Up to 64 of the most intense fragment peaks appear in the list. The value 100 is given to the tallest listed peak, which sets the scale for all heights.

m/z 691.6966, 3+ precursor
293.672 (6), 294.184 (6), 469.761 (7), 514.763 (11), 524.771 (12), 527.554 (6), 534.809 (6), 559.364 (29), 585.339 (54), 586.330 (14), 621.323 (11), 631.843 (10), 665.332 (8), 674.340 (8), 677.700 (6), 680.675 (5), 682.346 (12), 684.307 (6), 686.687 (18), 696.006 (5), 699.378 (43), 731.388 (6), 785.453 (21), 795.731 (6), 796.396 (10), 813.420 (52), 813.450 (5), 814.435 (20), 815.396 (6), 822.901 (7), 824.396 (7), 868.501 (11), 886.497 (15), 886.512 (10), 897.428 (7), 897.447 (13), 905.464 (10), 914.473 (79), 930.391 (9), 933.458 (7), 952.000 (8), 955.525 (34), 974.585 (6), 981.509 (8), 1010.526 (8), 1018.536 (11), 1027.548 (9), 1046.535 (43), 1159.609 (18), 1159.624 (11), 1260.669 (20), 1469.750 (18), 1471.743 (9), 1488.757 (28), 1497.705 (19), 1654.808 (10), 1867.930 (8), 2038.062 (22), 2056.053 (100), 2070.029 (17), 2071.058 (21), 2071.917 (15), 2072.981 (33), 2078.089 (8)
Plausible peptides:
  IGFKIPETC[Carbamidomethyl]ITNNPEIAR (very high, 99%)
Mods: carbamidomethylation on C9 | Formula: C91H149N25O28S | Calculated mass: 2072.0725 Da | Precursor error: -2.2 ppm | Matched intensity: 49% | Cleavages seen: 9 of 17
Labelled peaks: 514.763 [b9-H2O++], 559.364 [b5], 585.339 [y5], 682.346 [y6-NH3], 699.378 [y6], 785.453 [b7], 796.396 [y7-NH3], 813.420 [y7], 868.501 [b8-H2O], 886.497 [b8], 897.447 [y8-NH3], 905.464 [b16-H2O++], 914.473 [y8], 952.000 [y16++], 1010.526 [y9-NH3], 1018.536 [a9], 1027.548 [y9], 1046.535 [b9], 1159.624 [b10], 1260.669 [b11], 1471.743 [b13-NH3], 1488.757 [b13], 1497.705 [y13-NH3]

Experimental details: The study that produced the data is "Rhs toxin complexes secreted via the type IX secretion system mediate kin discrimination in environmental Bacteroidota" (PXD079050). The sample was taken from Chryseobacterium nematophagum. The sample: material: culture supernatant (secreted proteins); time: overnight culture; extract: TCA precipitation. Proteolysis: trypsin. Spectra were acquired on timsTOF HT.